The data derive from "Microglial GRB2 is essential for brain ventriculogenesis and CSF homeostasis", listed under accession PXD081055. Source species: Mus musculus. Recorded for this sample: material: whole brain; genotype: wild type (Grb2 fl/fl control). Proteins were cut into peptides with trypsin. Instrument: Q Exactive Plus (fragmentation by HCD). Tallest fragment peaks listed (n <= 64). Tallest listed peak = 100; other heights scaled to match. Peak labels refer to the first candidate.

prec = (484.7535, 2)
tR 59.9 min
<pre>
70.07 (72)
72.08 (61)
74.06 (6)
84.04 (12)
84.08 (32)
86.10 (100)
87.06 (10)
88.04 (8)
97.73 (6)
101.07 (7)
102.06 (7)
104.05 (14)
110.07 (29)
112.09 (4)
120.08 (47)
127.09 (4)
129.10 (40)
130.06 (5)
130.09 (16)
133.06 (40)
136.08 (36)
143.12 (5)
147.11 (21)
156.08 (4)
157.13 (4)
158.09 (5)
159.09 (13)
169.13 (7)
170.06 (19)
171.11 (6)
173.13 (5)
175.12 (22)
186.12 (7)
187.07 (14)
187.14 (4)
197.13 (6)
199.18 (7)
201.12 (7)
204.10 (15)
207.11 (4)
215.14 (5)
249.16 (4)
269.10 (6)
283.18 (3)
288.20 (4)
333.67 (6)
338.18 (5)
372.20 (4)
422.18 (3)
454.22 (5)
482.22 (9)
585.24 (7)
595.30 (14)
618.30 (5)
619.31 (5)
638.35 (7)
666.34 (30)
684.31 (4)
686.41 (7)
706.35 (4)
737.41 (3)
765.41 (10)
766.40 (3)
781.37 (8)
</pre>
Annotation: y1 +N at 133.06 | y2 +A at 204.10 | b2 +HM at 269.10 | b5 +GGV at 482.22 | b6 +L at 595.30 | b7 +A at 666.34 | b7(2+) at 333.67 | b8 +V at 765.41 | y2-NH3 at 187.07 | a5 at 454.22 | a7 at 638.35 | a8 at 737.41 | imm V at 72.08 | imm L/I at 86.10 | imm N at 87.06 | imm M at 104.05 | imm H at 110.07
Assignment: HMGGVLAVAN [0.99]
PTMs: none; Elemental formula: C41H69N13O12S; Error: +1.6 ppm; Cleavages seen: 6 of 9; Organism: Mus musculus; Precursor neutral mass: 967.492 Da; Specificity: one end was not made by the enzyme